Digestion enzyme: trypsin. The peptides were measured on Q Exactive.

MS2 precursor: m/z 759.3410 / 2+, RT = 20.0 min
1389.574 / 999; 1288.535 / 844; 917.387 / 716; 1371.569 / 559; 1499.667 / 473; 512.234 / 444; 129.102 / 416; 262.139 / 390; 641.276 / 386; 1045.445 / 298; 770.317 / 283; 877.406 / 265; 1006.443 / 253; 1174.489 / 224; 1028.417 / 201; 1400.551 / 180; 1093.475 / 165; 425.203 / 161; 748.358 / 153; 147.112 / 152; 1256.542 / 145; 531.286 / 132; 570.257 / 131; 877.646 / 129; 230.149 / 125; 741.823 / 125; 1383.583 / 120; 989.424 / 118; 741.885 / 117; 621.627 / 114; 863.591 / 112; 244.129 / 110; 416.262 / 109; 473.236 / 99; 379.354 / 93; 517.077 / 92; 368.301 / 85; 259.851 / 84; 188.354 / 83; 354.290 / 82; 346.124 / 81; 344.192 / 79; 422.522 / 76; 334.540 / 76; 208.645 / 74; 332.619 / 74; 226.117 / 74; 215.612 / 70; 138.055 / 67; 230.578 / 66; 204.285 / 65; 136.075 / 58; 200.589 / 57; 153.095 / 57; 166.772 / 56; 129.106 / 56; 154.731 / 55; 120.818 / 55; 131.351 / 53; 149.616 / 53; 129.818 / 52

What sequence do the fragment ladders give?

The neutral mass is 1516.667 Da for the 2+ precursor at m/z 759.3410.

y fragments, read from the C-terminus, starting with one water and one proton (19.018):
y1 147.112: +128.094 = K
y2 262.139: +115.027 = D
y3 425.203: +163.064 = Y
y4 512.234: +87.031 = S
y5 641.276: +129.042 = E
y6 770.317: +129.041 = E
y7 917.387: +147.070 = F
y8 1045.445: +128.058 = Q
y9 1174.489: +129.044 = E
y10 1288.535: +114.046 = N
y11 1389.574: +101.039 = T
Gap between the last y ion and the whole peptide (MH+): 128.10 = K

b series, N-terminal end first, starting from the mass of a proton (1.007):
b2 230.149: +229.142 = perhaps K + T (order unknown)
b3 344.192: +114.043 = N
b4 473.236: +129.044 = E
b6 748.358: +275.122 = perhaps F + Q, or K + M(+15.99) (order unknown)
b7 877.406: +129.048 = E
b8 1006.443: +129.037 = E
b9 1093.475: +87.032 = S
b10 1256.542: +163.067 = Y
b11 1371.569: +115.027 = D
From the end of the b ladder to the whole peptide (MH+, less water): 128.10 = K

The assignment is KTNEQFEESYDK, and calculation gives its mass as 1516.668 Da.

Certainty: very strong
Assignments:
mz,ion
129.10,y1-H2O
136.08,immonium Y
147.11,y1
230.15,b2
244.13,y2-H2O
262.14,y2
344.19,b3
346.12,internal EES
425.20,y3
473.24,b4
512.23,y4
641.28,y5
748.36,b6
770.32,y6
877.41,b7
917.39,y7
989.42,b8-NH3
1006.44,b8
1028.42,y8-NH3
1045.45,y8
1093.48,b9
1174.49,y9
1256.54,b10
1288.54,y10
1371.57,b11
1389.57,y11